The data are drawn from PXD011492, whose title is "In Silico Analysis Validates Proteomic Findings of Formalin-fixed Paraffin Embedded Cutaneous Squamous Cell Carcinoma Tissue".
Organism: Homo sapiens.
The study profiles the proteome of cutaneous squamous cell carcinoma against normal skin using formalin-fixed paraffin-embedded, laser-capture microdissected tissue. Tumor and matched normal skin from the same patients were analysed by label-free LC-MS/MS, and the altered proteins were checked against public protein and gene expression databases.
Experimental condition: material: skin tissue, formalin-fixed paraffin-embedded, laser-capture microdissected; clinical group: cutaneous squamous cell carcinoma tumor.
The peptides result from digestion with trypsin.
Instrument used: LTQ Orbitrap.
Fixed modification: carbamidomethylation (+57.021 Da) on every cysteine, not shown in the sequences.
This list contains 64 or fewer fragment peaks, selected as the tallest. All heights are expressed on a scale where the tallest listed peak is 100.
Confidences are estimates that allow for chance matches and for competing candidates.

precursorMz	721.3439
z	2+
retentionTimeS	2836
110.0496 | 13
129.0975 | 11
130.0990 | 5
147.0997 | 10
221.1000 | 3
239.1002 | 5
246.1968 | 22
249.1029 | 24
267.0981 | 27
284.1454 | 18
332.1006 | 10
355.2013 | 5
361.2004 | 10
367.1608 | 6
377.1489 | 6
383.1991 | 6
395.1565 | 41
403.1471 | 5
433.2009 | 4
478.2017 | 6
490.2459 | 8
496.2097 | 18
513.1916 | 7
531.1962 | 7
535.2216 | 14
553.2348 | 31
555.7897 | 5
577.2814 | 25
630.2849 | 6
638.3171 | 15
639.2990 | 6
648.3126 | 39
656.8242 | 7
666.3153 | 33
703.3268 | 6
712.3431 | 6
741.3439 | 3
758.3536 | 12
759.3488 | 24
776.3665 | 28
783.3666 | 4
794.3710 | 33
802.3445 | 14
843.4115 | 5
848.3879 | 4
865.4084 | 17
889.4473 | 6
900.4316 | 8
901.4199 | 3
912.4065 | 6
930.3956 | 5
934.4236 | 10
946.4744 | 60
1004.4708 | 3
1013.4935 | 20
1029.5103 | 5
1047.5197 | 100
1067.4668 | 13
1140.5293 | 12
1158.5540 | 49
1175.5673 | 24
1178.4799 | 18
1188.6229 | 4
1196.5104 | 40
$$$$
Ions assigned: y3 = 361.2004, y4 = 490.2459, y5 = 577.2814, y6 = 648.3126, y7 = 776.3665, y8 = 889.4473, y9 = 946.4744, y10 = 1047.5197, y11 = 1175.5673, y12 2+ = 656.8242, b4 = 496.2097, b5 = 553.2348, b6 = 666.3153, b7 = 794.3710, b8 = 865.4084, b8 2+ = 433.2009, b11 = 1196.5104, y7-H2O = 758.3536, y7-NH3 = 759.3488, y10-H2O = 1029.5103, y11-NH3 = 1158.5540, b3-H2O = 377.1489, b4-H2O = 478.2017, b5-H2O = 535.2216, b8-NH3 = 848.3879, b9-H2O = 934.4236, b11-H2O = 1178.4799, a6 = 638.3171, precursor-H2O 2+ = 712.3431
Top candidate: (ac)-SHQTGIQASEDVK (prob. 99%)
Formula: C59H96N18O24; Monoisotopic mass: 1440.6845 Da; Precursor mass error: -7.8 ppm; Backbone bonds with an ion: 11 of 12; Protein match: Twinfilin-1 (TWF1, Q12792); Location: 2-14; Organism: Homo sapiens; Observed mass: 1440.673 Da